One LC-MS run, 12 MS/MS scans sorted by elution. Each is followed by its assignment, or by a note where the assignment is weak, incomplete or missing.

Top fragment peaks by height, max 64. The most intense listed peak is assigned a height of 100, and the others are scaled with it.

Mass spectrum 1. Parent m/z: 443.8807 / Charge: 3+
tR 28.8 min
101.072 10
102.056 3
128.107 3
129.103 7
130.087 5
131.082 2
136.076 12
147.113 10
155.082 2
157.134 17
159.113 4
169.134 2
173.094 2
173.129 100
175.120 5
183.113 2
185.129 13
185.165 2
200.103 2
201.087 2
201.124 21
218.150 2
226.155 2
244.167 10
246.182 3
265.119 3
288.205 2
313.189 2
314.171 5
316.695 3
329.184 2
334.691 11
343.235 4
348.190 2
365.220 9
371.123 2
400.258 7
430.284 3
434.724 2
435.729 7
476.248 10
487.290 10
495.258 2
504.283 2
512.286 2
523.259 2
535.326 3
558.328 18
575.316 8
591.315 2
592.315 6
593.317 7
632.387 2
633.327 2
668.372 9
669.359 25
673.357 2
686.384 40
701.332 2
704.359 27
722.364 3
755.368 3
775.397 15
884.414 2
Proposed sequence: SLGSTENEEHVK
P(correct): 0.90
Theoretical neutral mass: 1328.6208 Da
Bonds covered: 6 of 11
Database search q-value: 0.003
Specificity: one end was not made by the enzyme
Ion assignments: 102.056: immonium E; 129.103: y1-H2O; 130.087: y1-NH3; 147.113: y1; 173.129: a2; 183.113: b2-H2O; 201.124: b2; 246.182: y2; 495.258: y4-NH3; 512.286: y4; 755.368: y6; 884.414: y7

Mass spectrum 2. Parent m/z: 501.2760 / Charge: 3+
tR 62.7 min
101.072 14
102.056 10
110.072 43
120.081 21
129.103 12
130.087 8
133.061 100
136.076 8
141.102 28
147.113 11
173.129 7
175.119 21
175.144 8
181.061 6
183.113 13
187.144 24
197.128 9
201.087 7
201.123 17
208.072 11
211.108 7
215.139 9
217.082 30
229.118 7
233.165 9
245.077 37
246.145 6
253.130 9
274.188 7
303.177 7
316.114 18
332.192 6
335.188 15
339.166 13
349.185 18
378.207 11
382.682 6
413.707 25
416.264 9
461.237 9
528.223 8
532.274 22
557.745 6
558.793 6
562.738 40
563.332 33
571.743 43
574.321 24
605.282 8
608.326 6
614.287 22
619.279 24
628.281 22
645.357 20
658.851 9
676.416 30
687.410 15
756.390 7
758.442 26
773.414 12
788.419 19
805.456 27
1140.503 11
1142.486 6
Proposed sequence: K[Carbamidomethyl]TVSSHEIFLQR
P(correct): 0.85
Theoretical neutral mass: 1500.8049 Da
Bonds covered: 9 of 11
Ion assignments: 101.072: immonium Q; 102.056: immonium E; 110.072: immonium H; 120.081: immonium F; 175.119: y1; 303.177: y2; 349.185: b6 2+; 413.707: b7 2+; 416.264: y3; 461.237: b8-H2O 2+; 558.793: y9 2+; 563.332: y4; 608.326: y10 2+; 658.851: y11 2+; 676.416: y5; 788.419: y6-NH3; 805.456: y6

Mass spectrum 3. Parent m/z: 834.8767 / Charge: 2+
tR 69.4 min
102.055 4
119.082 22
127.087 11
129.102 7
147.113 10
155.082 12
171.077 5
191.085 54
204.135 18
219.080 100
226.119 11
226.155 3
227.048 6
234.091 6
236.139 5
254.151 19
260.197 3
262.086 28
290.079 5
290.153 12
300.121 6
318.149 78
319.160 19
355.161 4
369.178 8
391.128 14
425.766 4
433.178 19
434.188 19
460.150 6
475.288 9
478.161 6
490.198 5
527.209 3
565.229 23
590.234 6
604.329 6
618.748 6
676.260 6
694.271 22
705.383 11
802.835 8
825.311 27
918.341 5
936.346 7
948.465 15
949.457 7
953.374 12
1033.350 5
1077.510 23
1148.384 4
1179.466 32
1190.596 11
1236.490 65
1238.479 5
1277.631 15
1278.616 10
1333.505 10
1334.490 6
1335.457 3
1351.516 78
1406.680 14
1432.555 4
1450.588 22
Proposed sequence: TC[Carbamidomethyl]ESLENETESQIK isolated at M+1
P(correct): 0.99
Theoretical neutral mass: 1666.7356 Da
Bonds covered: 10 of 13
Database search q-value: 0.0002
Ion assignments: 102.055: immonium E; 129.102: y1-H2O; 147.113: y1; 234.091: a2; 260.197: y2; 262.086: b2; 391.128: b3; 460.150: b4-H2O; 475.288: y4; 478.161: b4; 604.329: y5; 705.383: y6; 948.465: y8; 1077.510: y9; 1190.596: y10; 1277.631: y11; 1406.680: y12

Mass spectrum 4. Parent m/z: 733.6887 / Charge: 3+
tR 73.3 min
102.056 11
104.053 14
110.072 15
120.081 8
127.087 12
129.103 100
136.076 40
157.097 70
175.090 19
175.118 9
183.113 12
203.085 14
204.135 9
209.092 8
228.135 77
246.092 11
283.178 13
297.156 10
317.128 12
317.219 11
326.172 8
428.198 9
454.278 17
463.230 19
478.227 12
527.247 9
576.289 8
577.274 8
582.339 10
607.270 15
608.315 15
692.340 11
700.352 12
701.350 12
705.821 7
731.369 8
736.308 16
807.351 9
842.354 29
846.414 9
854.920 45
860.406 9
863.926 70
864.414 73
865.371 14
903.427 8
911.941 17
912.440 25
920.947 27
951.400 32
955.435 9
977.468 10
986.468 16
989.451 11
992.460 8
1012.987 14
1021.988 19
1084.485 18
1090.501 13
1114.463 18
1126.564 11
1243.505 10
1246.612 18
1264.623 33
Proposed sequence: GVAM[Oxidation]NPVEHPFGGGNHQHIGK
P(correct): 0.90
Theoretical neutral mass: 2198.0440 Da
Bonds covered: 7 of 20
Ion assignments: 102.056: immonium E; 104.053: immonium M; 110.072: immonium H; 120.081: immonium F; 129.103: a2; 157.097: b2; 204.135: y2; 228.135: b3; 317.219: y3; 326.172: internal PVE; 454.278: y4; 463.230: internal PVEH; 576.289: y11 2+; 582.339: y5; 977.468: y18-H2O 2+; 986.468: y18 2+; 1012.987: y19-H2O 2+; 1021.988: y19 2+

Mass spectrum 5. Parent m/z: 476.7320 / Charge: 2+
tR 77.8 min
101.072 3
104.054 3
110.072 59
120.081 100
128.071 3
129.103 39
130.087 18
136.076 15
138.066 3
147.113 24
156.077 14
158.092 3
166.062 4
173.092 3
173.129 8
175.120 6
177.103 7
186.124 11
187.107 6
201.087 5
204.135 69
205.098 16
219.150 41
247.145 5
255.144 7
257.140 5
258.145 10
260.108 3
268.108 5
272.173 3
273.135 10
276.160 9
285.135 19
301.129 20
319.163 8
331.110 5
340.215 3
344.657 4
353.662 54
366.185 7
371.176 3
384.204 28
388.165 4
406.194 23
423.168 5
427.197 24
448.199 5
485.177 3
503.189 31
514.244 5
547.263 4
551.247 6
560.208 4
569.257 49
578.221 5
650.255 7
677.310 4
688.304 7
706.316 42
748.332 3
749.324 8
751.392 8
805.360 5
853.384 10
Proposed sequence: VFHYSDGK
P(correct): 0.99
Theoretical neutral mass: 951.4450 Da
Bonds covered: 7 of 7
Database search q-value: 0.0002
Specificity: one end was not made by the enzyme
Ion assignments: 110.072: immonium H; 120.081: immonium F; 129.103: y1-H2O; 130.087: y1-NH3; 136.076: immonium Y; 147.113: y1; 186.124: y2-H2O; 187.107: y2-NH3; 204.135: y2; 219.150: a2; 247.145: b2; 273.135: internal HY-CO; 285.135: y5 2+; 301.129: internal HY; 319.163: y3; 344.657: y6-H2O 2+; 353.662: y6 2+; 384.204: b3; 388.165: internal HYS; 406.194: y4; 427.197: y7 2+; 448.199: internal FHY; 503.189: internal HYSD; 547.263: b4; 551.247: y5-H2O; 569.257: y5; 688.304: y6-H2O; 706.316: y6; 749.324: b6; 853.384: y7

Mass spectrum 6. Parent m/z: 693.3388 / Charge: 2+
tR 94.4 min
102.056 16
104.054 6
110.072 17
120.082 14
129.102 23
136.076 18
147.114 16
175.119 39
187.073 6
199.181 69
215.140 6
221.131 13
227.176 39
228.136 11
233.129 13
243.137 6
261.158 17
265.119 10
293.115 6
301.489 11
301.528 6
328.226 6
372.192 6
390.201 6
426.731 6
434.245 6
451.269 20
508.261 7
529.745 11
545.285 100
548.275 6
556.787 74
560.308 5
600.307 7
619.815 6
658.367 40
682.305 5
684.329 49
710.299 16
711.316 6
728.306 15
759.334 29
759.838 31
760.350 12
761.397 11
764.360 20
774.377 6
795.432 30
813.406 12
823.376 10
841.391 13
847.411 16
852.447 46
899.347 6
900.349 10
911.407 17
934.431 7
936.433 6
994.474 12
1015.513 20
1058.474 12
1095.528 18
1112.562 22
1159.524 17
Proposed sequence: EGSPYGHLPSWR
P(correct): 0.90
Theoretical neutral mass: 1384.6524 Da
Bonds covered: 8 of 11
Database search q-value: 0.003
Ion assignments: 102.056: a1; 110.072: immonium H; 136.076: immonium Y; 175.119: y1; 187.073: b2; 426.731: y7 2+; 508.261: y8 2+; 545.285: y4; 548.275: y9-NH3 2+; 556.787: y9 2+; 600.307: y10 2+; 619.815: y11-H2O 2+; 658.367: y5; 684.329: parent-H2O 2+; 710.299: b7-H2O; 728.306: b7; 795.432: y6; 823.376: b8-H2O; 841.391: b8; 852.447: y7; 1015.513: y8; 1095.528: y9-NH3; 1112.562: y9

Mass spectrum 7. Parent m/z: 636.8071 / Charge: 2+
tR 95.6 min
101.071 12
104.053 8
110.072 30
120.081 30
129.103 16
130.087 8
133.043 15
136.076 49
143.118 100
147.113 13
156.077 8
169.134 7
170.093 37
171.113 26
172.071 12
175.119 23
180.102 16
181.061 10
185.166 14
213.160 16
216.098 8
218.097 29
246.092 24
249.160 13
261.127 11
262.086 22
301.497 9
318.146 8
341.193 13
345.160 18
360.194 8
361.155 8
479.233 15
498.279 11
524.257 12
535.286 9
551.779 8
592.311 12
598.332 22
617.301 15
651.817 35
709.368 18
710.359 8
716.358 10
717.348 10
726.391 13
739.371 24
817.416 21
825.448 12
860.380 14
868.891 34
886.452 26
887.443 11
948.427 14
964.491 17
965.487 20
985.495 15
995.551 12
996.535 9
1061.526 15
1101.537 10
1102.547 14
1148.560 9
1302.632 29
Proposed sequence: NGSQFFIC[Carbamidomethyl]TAK
P(correct): 0.90
Theoretical neutral mass: 1271.5969 Da
Bonds covered: 6 of 10
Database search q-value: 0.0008
Specificity: one end was not made by the enzyme
Ion assignments: 101.071: immonium Q; 120.081: immonium F; 129.103: y1-H2O; 130.087: y1-NH3; 133.043: immonium C(cam); 147.113: y1; 172.071: b2; 479.233: y4; 592.311: y5; 739.371: y6; 886.452: y7; 1101.537: y9

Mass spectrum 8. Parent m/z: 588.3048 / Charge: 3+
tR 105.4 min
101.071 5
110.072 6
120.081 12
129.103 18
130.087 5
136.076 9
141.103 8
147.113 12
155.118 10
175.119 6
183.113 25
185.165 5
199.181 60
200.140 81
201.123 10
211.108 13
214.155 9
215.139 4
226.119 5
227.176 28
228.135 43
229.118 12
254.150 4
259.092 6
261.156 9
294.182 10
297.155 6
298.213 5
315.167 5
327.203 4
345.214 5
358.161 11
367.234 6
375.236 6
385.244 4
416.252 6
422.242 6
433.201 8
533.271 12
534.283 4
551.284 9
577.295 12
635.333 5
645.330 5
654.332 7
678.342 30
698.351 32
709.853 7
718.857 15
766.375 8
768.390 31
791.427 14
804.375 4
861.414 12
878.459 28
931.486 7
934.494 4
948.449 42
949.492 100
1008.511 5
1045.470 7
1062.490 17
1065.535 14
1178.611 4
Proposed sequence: NIVEELGGK[Carbamidomethyl]MTTTANK
P(correct): 0.75
Ion assignments: 129.103: y1-H2O; 130.087: y1-NH3; 147.113: y1; 200.140: a2; 211.108: b2-NH3; 228.135: b2; 261.156: y2; 315.167: y3-NH3; 327.203: b3; 358.161: internal VEE; 533.271: y10 2+; 534.283: y5; 635.333: y6; 645.330: y12-H2O 2+; 654.332: y12 2+; 709.853: y13-H2O 2+; 718.857: y13 2+; 766.375: y7; 768.390: y14 2+; 1008.511: y9; 1065.535: y10; 1178.611: y11

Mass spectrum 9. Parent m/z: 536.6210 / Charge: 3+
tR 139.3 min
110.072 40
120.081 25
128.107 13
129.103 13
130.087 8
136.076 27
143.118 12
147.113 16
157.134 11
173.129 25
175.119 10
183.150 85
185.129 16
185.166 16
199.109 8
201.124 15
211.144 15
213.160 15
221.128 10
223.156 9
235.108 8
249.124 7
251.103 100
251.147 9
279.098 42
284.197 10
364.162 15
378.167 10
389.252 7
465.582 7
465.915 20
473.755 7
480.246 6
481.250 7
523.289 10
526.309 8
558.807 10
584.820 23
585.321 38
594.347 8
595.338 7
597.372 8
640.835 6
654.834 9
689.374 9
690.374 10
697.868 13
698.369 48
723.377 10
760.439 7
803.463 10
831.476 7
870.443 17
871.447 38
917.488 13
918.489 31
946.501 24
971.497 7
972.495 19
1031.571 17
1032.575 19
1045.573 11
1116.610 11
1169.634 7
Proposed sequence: DYVLAVDAYHTVIK isolated at M+1
P(correct): 0.99
Theoretical neutral mass: 1605.8403 Da
Bonds covered: 9 of 13
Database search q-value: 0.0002
Ion assignments: 110.072: immonium H; 129.103: y1-H2O; 130.087: y1-NH3; 136.076: immonium Y; 147.113: y1; 251.103: a2; 279.098: b2; 284.197: internal VLA; 378.167: b3; 473.755: y8 2+; 523.289: y9 2+; 558.807: y10 2+; 597.372: y5; 760.439: y6; 831.476: y7; 946.501: y8; 1045.573: y9; 1116.610: y10

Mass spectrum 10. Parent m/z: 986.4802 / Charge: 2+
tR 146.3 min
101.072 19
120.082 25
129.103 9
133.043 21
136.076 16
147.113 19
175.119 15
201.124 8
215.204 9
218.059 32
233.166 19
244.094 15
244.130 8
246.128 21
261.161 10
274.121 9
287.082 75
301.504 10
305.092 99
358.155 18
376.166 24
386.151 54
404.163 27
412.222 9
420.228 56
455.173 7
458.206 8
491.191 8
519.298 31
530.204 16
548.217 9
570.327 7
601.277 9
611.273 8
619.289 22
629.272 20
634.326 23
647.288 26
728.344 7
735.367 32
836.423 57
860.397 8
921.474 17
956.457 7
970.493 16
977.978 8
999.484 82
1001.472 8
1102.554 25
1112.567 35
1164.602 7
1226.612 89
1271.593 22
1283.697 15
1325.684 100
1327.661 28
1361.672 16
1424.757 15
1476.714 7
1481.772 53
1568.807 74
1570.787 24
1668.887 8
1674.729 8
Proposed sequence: C[Carbamidomethyl]GSVSGVVNLYTTDVC[Carbamidomethyl]LK
P(correct): 0.99
Theoretical neutral mass: 1970.9441 Da
Bonds covered: 15 of 17
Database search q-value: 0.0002
Specificity: one end was not made by the enzyme
Ion assignments: 129.103: y1-H2O; 133.043: a1; 136.076: immonium Y; 147.113: y1; 218.059: b2; 244.130: internal GSV; 246.128: internal C[Carbamidomethyl]L-CO; 274.121: internal C[Carbamidomethyl]L; 287.082: b3-H2O; 305.092: b3; 376.166: a4; 386.151: b4-H2O; 404.163: b4; 420.228: y3; 491.191: b5; 519.298: y4; 530.204: b6-H2O; 548.217: b6; 619.289: a7; 629.272: b7-H2O; 634.326: y5; 647.288: b7; 728.344: b8-H2O; 735.367: y6; 836.423: y7; 860.397: b9; 956.457: b10-NH3; 977.978: parent-NH3 2+; 999.484: y8; 1112.567: y9; 1226.612: y10; 1325.684: y11; 1424.757: y12; 1481.772: y13; 1568.807: y14

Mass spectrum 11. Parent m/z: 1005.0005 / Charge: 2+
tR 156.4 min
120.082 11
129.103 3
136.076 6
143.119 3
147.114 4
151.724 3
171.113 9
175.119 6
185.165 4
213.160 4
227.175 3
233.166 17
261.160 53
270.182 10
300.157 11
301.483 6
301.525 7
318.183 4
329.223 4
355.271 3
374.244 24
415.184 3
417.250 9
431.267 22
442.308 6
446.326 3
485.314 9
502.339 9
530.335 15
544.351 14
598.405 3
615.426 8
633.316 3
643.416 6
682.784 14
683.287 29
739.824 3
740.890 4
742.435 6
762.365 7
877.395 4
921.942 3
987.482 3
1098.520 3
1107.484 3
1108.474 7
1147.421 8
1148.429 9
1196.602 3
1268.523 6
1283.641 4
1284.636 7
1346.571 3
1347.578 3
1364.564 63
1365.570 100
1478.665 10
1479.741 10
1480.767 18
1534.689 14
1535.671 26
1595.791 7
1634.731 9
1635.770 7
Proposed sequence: FLLVGLPC[Carbamidomethyl]TEDETAQDAK isolated at M+2
P(correct): 0.90
Theoretical neutral mass: 2005.9667 Da
Bonds covered: 10 of 17
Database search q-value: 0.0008
Ion assignments: 120.082: immonium F; 129.103: y1-H2O; 147.114: y1; 233.166: a2; 261.160: b2; 270.182: internal LVG; 374.244: b3; 502.339: a5; 530.335: b5; 615.426: a6; 633.316: y6; 643.416: b6; 682.784: y12 2+; 683.287: y12 2+ 13C; 762.365: y7; 877.395: y8; 921.942: y17-NH3 2+; 1107.484: y10; 1346.571: y12-H2O; 1347.578: y12-H2O 13C; 1364.564: y12; 1365.570: y12 13C; 1534.689: y14

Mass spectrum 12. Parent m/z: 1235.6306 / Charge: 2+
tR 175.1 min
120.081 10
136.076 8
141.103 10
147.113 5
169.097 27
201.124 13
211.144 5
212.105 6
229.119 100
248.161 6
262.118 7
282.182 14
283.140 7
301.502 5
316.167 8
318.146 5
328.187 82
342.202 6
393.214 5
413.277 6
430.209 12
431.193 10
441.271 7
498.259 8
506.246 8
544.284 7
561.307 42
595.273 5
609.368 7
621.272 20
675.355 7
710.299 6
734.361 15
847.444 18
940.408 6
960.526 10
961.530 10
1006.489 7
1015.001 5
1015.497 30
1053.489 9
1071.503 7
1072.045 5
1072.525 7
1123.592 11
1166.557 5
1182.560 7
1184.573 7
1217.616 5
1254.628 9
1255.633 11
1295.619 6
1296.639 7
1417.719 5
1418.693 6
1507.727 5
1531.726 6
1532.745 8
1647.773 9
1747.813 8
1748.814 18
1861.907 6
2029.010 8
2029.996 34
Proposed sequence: VEVLPALTDNYMYLLIDEETK isolated at M+1
P(correct): 0.55
Could also be: VEVLPALTDN[Deamidated]YMYLLIDEETK 0.40
A deamidated peptide is hard to tell from a heavier isotope of the unmodified one.
Ion assignments for the first candidate: 136.076: immonium Y; 141.103: internal PA-CO; 147.113: y1; 169.097: internal PA; 201.124: a2; 211.144: internal LP; 229.119: b2; 248.161: y2; 282.182: internal LPA; 328.187: b3; 342.202: internal EVL; 413.277: a4; 441.271: b4; 498.259: internal PALTD; 506.246: y4; 609.368: b6; 621.272: y5; 734.361: y6; 847.444: y7; 960.526: y8; 961.530: y8 13C; 1006.489: y17-NH3 2+; 1015.001: y17 2+; 1015.497: y17 2+ 13C; 1123.592: y9; 1254.628: y10; 1255.633: y10 13C; 1531.726: y12; 1747.813: y14; 1748.814: y14 13C; 2029.010: y17; 2029.996: y17 13C

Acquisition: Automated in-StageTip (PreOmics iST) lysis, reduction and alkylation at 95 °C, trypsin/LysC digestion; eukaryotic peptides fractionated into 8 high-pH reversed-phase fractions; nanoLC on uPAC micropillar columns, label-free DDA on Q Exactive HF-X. Experimental condition: organism: Gallus gallus; fraction: high-pH fraction 7. The peptides result from digestion with trypsin. Acquired with HCD fragmentation.